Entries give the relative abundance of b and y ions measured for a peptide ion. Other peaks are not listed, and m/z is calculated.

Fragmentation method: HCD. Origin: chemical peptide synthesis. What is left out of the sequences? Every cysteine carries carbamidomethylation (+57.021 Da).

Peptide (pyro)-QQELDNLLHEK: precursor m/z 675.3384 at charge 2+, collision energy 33
147.113	11	y1
240.098	100	b2
276.155	23	y2
369.140	95	b3
377.216	2	y6^2
413.214	71	y3
434.730	3	y7^2
482.225	16	b4
491.272	12	y8^2
526.298	29	y4
555.793	5	y9^2
597.251	7	b5
639.382	13	y5
711.294	5	b6
753.425	23	y6
824.378	15	b7
868.452	42	y7
981.536	14	y8
1074.521	3	b9
1110.579	7	y9
1203.564	2	b10

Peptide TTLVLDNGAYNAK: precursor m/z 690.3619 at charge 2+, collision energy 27
147.113	3	y1
203.103	23	b2
218.150	5	y2
316.187	48	b3
332.193	10	y3
415.255	29	b4
483.238	6	y9^2
495.256	11	y4
528.339	5	b5
532.772	3	y10^2
566.293	3	y5
589.314	6	y11^2
623.315	14	y6
643.366	1	b6
737.358	21	y7
852.385	62	y8
965.469	100	y9
1048.531	1	b10
1064.537	40	y10
1177.621	16	y11

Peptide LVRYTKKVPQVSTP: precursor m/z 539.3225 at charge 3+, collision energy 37
116.071	100	y1
213.160	2	b2
217.118	14	y2
369.261	3	b3
445.285	6	b7^2
494.819	15	b8^2
543.345	2	b9^2
607.374	12	b10^2
633.372	6	b5
656.909	10	b11^2
700.425	5	b12^2
750.948	3	b13^2
761.467	14	b6
889.562	9	b7
988.630	11	b8

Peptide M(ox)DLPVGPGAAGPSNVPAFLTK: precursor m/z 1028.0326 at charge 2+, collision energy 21
248.160	8	y2
263.070	12	b2
361.245	8	y3
376.154	40	b3
572.275	28	b5
629.296	16	b6
676.403	40	y6
713.888	4	y15^2
742.399	12	y16^2
840.459	100	y18^2
854.408	12	b9
897.001	12	y19^2
925.445	16	b10
982.466	8	b11
1073.599	8	y10
1130.620	20	y11
1201.658	12	y12
1379.662	16	b15
1426.769	16	y15
1483.790	28	y16
1679.911	12	y18

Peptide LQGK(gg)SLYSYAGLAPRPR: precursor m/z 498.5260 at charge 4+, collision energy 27
175.119	2	y1
242.150	15	b2
272.172	1	y2
299.171	1	b3
334.194	2	y9^3
371.216	2	b6^2
383.738	16	y7^2
417.560	3	y11^3
419.256	43	y8^2
496.264	2	b8^2
500.788	37	y9^2
525.326	4	y4
541.309	4	b4
544.304	100	y10^2
564.978	4	y14^3
583.985	9	y15^3
596.363	2	y5
625.836	68	y11^2
626.671	6	y16^3
628.341	2	b5
682.378	9	y12^2
725.894	24	y13^2
741.425	8	b6
904.489	2	b7

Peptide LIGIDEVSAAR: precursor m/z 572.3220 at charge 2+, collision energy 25
227.175	29	b2
284.197	15	b3
317.193	2	y3
397.281	5	b4
404.225	8	y4
459.238	2	y9^2
503.294	7	y5
512.308	2	b5
515.780	10	y10^2
632.336	8	y6
747.363	40	y7
860.447	6	y8
917.469	100	y9
1030.553	3	y10

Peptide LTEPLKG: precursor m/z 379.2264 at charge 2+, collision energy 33
204.134	100	y2
215.139	32	b2
317.218	18	y3
414.271	100	y4
441.234	6	b4
543.314	15	y5
644.361	27	y6

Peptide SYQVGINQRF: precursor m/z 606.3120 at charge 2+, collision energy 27
251.103	16	b2
322.187	3	y2
367.701	1	y6^2
379.161	35	b3
417.235	1	y7^2
450.246	7	y3
478.230	8	b4
481.264	8	y8^2
535.251	4	b5
562.796	1	y9^2
564.289	29	y4
648.335	2	b6
677.373	11	y5
734.394	100	y6
833.463	59	y7
961.521	25	y8

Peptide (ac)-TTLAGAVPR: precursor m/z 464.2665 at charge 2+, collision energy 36
175.119	16	y1
245.113	7	b2
272.172	21	y2
358.197	18	b3
371.240	9	y3
429.234	4	b4
442.277	10	y4
486.256	3	b5
499.299	88	y5
570.336	100	y6
683.420	13	y7
784.468	3	y8